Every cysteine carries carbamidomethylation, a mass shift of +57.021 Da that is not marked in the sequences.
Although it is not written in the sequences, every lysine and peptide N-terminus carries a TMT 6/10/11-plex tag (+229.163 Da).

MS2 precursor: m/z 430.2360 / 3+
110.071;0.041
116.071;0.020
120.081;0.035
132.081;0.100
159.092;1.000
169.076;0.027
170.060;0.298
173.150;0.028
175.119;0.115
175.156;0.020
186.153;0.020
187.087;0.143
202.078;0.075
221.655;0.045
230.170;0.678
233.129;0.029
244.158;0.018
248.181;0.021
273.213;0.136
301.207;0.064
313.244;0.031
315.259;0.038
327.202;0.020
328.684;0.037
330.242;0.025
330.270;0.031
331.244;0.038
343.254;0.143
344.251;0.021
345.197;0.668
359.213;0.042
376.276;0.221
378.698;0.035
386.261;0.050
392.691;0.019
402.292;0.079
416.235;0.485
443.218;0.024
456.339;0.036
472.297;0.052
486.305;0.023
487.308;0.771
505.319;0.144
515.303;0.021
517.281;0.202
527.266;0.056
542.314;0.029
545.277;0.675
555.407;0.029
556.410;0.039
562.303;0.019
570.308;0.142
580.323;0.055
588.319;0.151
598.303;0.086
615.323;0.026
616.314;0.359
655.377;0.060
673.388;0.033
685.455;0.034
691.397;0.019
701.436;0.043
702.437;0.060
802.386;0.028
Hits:
- ADEAWE[Dehydrated]K 85%
- none of these 15%
Modified residues: dehydration on E6; Precursor mass error: -0.3 ppm; Share of listed intensity explained: 62%; Observed mass: 1287.686 Da
Peak annotations: immonium W at 159.092, tag ion at 230.170, y2++ at 244.158, a1 at 273.213, b1 at 301.207, y3-NH3++ at 328.684, y1 at 376.276, b2 at 416.235, y2 at 487.308, a3 at 517.281, b3-H2O at 527.266, b3 at 545.277, a4 at 588.319, b4-H2O at 598.303, b4 at 616.314, y3-H2O at 655.377, y3 at 673.388, b5 at 802.386

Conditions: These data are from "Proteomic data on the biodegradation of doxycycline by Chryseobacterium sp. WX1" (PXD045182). The biological source of the sample is Chryseobacterium sp. P567. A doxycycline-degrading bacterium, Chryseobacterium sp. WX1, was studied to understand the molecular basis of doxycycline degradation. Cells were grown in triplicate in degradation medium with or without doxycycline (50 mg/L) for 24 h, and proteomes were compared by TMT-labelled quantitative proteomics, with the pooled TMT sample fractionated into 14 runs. Experimental condition: strain: WX1; material: cells; time: 24 h; medium: doxycycline degradation medium. The protein sample was treated with trypsin for digestion. Measured on Orbitrap Exploris 480 (HCD).